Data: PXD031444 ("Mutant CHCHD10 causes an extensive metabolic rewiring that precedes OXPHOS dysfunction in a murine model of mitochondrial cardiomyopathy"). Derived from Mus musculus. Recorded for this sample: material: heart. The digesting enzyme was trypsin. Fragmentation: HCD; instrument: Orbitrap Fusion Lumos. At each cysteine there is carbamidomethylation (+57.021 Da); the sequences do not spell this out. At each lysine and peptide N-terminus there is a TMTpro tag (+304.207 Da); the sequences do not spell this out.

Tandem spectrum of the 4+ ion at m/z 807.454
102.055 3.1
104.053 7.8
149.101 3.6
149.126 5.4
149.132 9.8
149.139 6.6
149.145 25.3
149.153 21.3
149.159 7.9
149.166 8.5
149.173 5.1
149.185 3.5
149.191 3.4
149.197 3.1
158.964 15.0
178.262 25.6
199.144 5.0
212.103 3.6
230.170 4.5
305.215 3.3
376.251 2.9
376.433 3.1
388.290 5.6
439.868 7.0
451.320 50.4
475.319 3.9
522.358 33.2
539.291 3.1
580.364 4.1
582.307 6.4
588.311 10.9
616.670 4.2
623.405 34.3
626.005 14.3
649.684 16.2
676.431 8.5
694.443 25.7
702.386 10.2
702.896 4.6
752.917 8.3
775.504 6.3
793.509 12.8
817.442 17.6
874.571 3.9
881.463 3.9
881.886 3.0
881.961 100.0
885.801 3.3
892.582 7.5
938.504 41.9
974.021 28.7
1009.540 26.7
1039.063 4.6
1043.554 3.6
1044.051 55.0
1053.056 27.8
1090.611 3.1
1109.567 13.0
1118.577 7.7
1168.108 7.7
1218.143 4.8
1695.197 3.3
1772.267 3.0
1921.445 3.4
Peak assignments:
451.320  y_1+
522.358  y_2+
623.405  y_3+
694.443  y_4+
793.509  y_5+
892.582  y_6+
752.917  b_10++
817.442  b_11++
881.961  b_12++
938.504  b_13++
974.021  b_14++
1009.540  b_15++
1053.056  b_16++
1118.577  b_17++
1168.108  b_18++
676.431  y_4-H2O+
775.504  y_5-H2O+
874.571  y_6-H2O+
1044.051  b_16-H2O++
1109.567  b_17-H2O++
199.144  internal-VV
102.055  immonium E
104.053  immonium M
305.215  cleaved tag
Assignment: ITQETIRQETEEIAASMVVVATAK
Confidence: 99%
Mods: only the fixed ones
Molecular formula: C127[13C]14H242N32[15N]4O46S
Matched intensity: 65%
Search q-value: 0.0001
Source protein: Titin (Ttn, A2ASS6)
Location: 551-574
Taxon: Mus musculus
Stretches of unproven order: I1-T10